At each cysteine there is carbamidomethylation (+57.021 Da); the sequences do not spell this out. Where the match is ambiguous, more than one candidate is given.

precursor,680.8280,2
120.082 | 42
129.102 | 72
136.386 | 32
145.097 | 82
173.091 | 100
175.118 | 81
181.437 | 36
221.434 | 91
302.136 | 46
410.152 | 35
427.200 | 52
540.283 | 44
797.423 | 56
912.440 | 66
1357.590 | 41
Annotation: 120.08 imm(F) | 145.10 a(2) | 173.09 b(2) | 175.12 y(1) | 302.14 b(3) | 427.20 y(3) | 540.28 y(4) | 797.42 y(6) | 912.44 y(7)
Top candidate: TAEFDKELHDR
Confidence: 0.99
PTMs: none; Chemical formula: C58H89N17O21; Error: -0.3 ppm; Intensity explained: 65%; Backbone bonds with an ion: 7 of 10; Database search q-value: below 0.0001; Taxon: Streptococcus pneumoniae; Measured neutral mass: 1359.641 Da; Order taken from the database: T1-A2, K6-E7, H9-D10

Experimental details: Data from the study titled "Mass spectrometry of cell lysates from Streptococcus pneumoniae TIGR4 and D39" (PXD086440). The study covers Streptococcus pneumoniae TIGR4 and Streptococcus pneumoniae D39. Cell lysates of Streptococcus pneumoniae strains TIGR4, a TIGR4 prp deletion mutant and D39 were fractionated by size-exclusion chromatography to identify an unknown protease. Protein bands from SDS-PAGE of the collected fractions were excised and identified by LC-MS/MS. Recorded for this sample: strain: D39; genotype: wild type; material: cell lysate; extract: size-exclusion fractions 4-5, >10 kDa, SDS-PAGE band. Protease used: trypsin. Run on Q Exactive HF.